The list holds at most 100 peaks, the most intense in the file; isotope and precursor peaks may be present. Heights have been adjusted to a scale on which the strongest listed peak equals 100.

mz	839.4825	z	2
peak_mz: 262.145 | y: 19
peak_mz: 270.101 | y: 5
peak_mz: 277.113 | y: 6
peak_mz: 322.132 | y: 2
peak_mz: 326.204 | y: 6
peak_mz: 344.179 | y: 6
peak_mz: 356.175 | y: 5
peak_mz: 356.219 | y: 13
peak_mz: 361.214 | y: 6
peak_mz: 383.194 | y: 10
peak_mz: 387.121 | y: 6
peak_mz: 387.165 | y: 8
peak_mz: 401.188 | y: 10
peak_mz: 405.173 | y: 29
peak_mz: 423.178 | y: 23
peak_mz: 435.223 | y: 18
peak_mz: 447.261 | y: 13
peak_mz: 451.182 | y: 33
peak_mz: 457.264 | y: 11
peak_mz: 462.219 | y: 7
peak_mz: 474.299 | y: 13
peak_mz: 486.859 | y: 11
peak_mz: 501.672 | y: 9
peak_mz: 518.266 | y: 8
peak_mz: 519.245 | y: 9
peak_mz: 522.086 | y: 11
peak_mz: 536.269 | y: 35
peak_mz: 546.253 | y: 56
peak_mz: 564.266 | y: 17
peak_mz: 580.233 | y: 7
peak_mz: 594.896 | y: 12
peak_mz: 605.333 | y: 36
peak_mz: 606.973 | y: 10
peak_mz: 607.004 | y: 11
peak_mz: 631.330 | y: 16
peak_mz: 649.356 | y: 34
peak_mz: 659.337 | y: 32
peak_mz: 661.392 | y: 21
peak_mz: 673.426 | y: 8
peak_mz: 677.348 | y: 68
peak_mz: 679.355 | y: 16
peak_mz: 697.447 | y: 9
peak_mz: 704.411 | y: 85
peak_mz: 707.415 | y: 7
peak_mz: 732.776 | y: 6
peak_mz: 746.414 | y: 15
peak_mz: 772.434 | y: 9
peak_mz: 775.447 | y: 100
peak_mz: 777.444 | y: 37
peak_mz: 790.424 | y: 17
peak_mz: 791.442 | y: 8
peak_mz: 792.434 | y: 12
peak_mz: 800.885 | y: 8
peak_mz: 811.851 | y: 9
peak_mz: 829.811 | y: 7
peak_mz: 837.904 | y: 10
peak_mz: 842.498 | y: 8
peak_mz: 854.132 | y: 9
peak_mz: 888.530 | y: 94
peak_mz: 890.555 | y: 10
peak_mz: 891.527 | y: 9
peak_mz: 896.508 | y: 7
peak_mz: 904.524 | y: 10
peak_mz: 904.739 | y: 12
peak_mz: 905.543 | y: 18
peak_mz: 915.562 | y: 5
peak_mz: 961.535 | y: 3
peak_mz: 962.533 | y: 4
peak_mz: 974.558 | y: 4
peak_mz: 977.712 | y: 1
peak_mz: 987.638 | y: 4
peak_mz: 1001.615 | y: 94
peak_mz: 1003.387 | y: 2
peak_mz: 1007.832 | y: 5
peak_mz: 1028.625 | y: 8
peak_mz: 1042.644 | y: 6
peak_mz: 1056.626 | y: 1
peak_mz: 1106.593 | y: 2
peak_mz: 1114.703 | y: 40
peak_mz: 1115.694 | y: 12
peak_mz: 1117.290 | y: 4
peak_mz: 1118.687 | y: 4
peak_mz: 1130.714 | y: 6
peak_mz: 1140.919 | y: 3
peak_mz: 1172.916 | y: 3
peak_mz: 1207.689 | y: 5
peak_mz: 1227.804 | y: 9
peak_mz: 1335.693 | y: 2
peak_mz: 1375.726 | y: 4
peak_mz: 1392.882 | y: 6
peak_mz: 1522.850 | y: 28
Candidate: ETGYLLLIAVMLVSR
Match probability: 0.99
Monoisotopic mass: 1676.9535 Da; Mass error: -1.8 ppm; Intensity explained: 56%; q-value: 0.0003; Organism: Mus musculus; Measured neutral mass: 1676.950 Da; Residues the ladder does not order: E1-Y4, V13-R15
Explained peaks:
y3+	361.214
int(TGYL)	435.223
int(GYLL)	447.261
b4+	451.182
y4+	474.299
a5+	536.269
b5-H2O+	546.253
b5+	564.266
y5+	605.333
a6+	649.356
b6-H2O+	659.337
b6+	677.348
y6+	704.411
b7-H2O+	772.434
y7+	775.447
b7+	790.424
y8+	888.530
b9+	974.558
y9+	1001.615
y10+	1114.703
y11+	1227.804

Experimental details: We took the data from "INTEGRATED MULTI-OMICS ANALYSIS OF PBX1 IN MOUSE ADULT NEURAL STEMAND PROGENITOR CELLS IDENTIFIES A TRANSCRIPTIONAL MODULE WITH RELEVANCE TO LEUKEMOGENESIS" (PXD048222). The specimen is from Mus musculus. Digested with trypsin. MS/MS acquired on timsTOF Pro 2. Processing: isotope clusters collapsed and converted to charge 1; other peaks left as measured.